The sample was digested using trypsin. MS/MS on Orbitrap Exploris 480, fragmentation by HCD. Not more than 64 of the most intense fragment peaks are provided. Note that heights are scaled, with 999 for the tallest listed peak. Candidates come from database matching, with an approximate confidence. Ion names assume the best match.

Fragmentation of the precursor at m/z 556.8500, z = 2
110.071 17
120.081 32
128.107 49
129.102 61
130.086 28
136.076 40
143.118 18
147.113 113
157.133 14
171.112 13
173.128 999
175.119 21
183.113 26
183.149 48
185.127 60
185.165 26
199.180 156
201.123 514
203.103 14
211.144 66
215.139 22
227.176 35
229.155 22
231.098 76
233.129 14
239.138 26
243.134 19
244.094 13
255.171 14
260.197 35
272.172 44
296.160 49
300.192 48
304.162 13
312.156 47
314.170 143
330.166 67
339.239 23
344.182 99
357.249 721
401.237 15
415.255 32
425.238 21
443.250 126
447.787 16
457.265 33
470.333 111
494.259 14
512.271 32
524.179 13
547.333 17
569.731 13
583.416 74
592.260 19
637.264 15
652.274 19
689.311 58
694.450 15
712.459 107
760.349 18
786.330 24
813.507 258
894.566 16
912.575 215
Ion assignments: {"y1": 147.113, "y2": 260.197, "y3": 357.249, "y4": 470.333, "y5": 583.416, "y6": 712.459, "y7": 813.507, "y8": 912.575, "b2": 201.123, "b3": 300.192, "b4": 401.237, "y1-H2O": 129.102, "y1-NH3": 130.086, "y3-H2O": 339.239, "y6-H2O": 694.450, "y8-H2O": 894.566, "y8-H2O^2": 447.787, "b2-H2O": 183.113, "b5-H2O": 512.271, "a2": 173.128, "int IP-CO": 183.149, "int II-CO": 199.180, "int TE-CO": 203.103, "int IP": 211.144, "int EI-CO": 215.139, "int II": 227.176, "int TE": 231.098, "int EI": 243.134, "int VTE-H2O": 312.156, "int VTE": 330.166, "int TEI": 344.182, "int IVTE": 443.250, "int TEII": 457.265}
Proposed peptides: {"SIVTEIIPLK": "99%"}
PTMs: none | Molecular formula: C52H93N11O15 | Monoisotopic mass: 1111.6853 Da | Share of listed intensity explained: 83% | Observed mass: 1111.685 Da